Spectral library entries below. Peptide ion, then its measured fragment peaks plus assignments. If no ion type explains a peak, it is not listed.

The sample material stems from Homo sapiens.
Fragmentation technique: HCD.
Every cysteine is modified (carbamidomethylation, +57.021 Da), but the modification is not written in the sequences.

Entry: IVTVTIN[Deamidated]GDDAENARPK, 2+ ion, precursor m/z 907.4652
173.128|125 "int(VT-CO)"
185.164|253 "a2"
187.144|27 "int(TI-CO)"
201.123|146 "int(VT)"
213.159|290 "b2"
215.139|56 "int(TI)"
244.164|120 "y2"
284.160|121 "int(TVT-H2O)"
296.196|420 "b3-H2O"
302.169|133 "int(TVT)"
314.206|358 "b3"
330.165|27 "int(TIN[Deamidated])"
385.281|61 "a4"
395.263|250 "b4-H2O"
400.266|57 "y3"
413.277|68 "b4"
415.256|48 "int(TVTI)"
471.305|91 "y4"
496.311|313 "b5-H2O"
514.322|136 "b5"
536.754|64 "y10²⁺"
585.348|117 "y5"
594.270|115 "y11²⁺"
609.396|117 "b6-H2O"
627.408|25 "b6"
650.803|98 "y12²⁺"
692.329|23 "y13-H2O²⁺"
701.331|202 "y13²⁺"
714.378|24 "y6"
750.862|112 "y14²⁺"
785.425|170 "y7"
792.385|47 "y15-H2O²⁺"
801.387|246 "y15²⁺"
850.918|24 "y16²⁺"
898.452|28 "precursor-H2O²⁺"
898.951|67 "precursor-NH3²⁺"
900.447|136 "y8"
1015.488|88 "y9"
1072.496|471 "y10"
1169.513|68 "y11-H2O"
1170.508|92 "y11-NH3"
1187.523|999 "y11"
1282.582|26 "y12-H2O"
1300.606|300 "y12"
1383.637|26 "y13-H2O"
1401.653|321 "y13"
1500.730|48 "y14"
1601.755|61 "y15"
Conf.: firm, 99%